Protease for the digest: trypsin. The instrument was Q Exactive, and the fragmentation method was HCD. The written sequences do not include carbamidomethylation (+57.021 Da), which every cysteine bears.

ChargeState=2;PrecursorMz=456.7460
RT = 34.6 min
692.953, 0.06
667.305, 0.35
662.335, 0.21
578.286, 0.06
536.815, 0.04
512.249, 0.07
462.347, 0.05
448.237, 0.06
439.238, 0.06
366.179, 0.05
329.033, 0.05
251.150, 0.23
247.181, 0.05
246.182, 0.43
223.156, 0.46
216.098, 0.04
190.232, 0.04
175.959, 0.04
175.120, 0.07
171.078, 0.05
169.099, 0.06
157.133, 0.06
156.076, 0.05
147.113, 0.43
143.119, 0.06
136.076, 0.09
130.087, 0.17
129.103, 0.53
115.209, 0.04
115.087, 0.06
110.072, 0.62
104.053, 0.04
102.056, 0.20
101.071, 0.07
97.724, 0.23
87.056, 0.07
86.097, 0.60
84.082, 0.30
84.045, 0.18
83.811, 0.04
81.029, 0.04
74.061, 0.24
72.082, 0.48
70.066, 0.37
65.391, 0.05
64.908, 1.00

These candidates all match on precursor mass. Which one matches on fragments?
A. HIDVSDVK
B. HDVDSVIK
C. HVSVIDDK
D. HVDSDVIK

Best fit: A
Number of matched b and y ions: 7 for A, 1 for B, 1 for C and 1 for D.

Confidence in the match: strong
Fragment ions: Imm-V (72.082); Imm-K-NH3 (84.082); Imm-L/I (86.097); Imm-H (110.072); y1-H2O (129.103); y1-NH3 (130.087); y1 (147.113); a2 (223.156); y2 (246.182); b2 (251.150); b3 (366.179); y4 (448.237); y6 (662.335); b6 (667.305)